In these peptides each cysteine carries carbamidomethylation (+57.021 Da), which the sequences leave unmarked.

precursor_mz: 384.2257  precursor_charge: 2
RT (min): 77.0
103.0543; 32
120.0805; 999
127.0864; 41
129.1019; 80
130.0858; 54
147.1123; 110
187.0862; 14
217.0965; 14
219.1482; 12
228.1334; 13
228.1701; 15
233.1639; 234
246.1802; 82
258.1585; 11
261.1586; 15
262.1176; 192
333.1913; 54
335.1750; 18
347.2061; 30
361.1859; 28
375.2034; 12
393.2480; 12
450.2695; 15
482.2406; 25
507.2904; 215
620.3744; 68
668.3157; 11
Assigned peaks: 147.1123 y1 +K; 246.1802 y2 +V; 393.2480 y3 +F; 450.2695 y4 +G; 507.2904 y5 +G; 620.3744 y6 +L; 261.1586 b2 +FL; 375.2034 b4 +GG; 129.1019 y1-H2O; 130.0858 y1-NH3; 228.1701 y2-H2O; 233.1639 a2; 347.2061 a4; 228.1334 int(LGG); 262.1176 int(GGF); 361.1859 int(GGFV); 120.0805 imm F
Interpretation: FLGGFVK (prob. 0.99)
Modified residues: none
Calculated monoisotopic mass: 766.4378 Da
Share of listed intensity explained: 90%
Bonds covered: 6 of 6
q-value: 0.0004
Order not fixed by the main ion series: none

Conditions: Digestion was done with trypsin. How were the spectra acquired? On Q Exactive, using HCD.